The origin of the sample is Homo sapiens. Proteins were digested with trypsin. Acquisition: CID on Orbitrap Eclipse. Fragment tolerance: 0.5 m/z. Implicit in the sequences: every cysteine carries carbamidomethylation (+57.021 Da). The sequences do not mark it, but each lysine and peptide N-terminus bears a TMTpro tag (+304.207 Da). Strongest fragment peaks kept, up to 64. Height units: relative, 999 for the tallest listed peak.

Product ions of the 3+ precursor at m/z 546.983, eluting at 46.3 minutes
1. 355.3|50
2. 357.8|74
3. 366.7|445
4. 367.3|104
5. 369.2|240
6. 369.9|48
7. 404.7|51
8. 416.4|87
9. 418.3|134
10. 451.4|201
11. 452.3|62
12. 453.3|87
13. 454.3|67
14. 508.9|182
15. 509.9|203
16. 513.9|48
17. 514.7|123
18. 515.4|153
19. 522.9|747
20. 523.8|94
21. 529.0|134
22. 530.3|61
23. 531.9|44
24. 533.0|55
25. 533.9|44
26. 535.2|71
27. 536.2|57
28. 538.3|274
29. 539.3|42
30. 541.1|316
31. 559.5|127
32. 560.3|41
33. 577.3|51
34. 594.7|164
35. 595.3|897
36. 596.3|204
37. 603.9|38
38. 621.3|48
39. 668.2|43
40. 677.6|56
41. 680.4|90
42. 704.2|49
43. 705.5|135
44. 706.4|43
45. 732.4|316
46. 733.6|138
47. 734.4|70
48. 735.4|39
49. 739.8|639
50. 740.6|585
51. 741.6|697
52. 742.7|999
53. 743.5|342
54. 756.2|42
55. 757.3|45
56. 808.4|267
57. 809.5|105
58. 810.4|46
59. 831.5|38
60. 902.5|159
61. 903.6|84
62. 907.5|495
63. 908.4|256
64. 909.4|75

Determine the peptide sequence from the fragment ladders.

The 3+ precursor at m/z 546.983 corresponds to a neutral mass of 1637.927 Da.

y series, read from the C-terminus, starting from water plus a proton (19.018):
y1 451.4: +432.4 = K(+304.21)
y2 538.3: +86.9 = S
y3 595.3: +57.0 = G
y4 732.4: +137.1 = H
y5 831.5: +99.1 = V
Gap between the last y ion and the whole peptide (MH+): 807.4 = perhaps A + K(+304.21), after taking off the terminal +304.21 (order unknown)

b series, N-terminal end first, starting from the mass of a proton (1.007):
b1 418.3: +417.3 = L/I with the terminal +304.21
b3 680.4: +262.1 = perhaps D + F, or D + M(+15.99), or M + M, or V + Y (order unknown)
b4 808.4: +128.0 = Q
b5 907.5: +99.1 = V

What the steps support is L[gap 262.1]QVHGSK; they leave the rest open. I and L are not distinguished.

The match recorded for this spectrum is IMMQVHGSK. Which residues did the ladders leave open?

Gap 262.1 -> MM (262.081)
The peptide's calculated mass is 1637.924 Da.

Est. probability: 99%
Matched peaks: y4^2 = 366.7; b4^2 = 404.7; y5^2 = 416.4; b1 = 418.3; y1 = 451.4; y1 13C = 452.3; b6^2 = 522.9; y2 = 538.3; y2 13C = 539.3; precursor-H2O^3 = 541.1; y3-H2O = 577.3; b8^2 = 594.7; y3 = 595.3; y3 13C = 596.3; b3 = 680.4; y4 = 732.4; y4 13C = 733.6; b4 = 808.4; b4 13C = 809.5; y5 = 831.5; b5 = 907.5; b5 13C = 908.4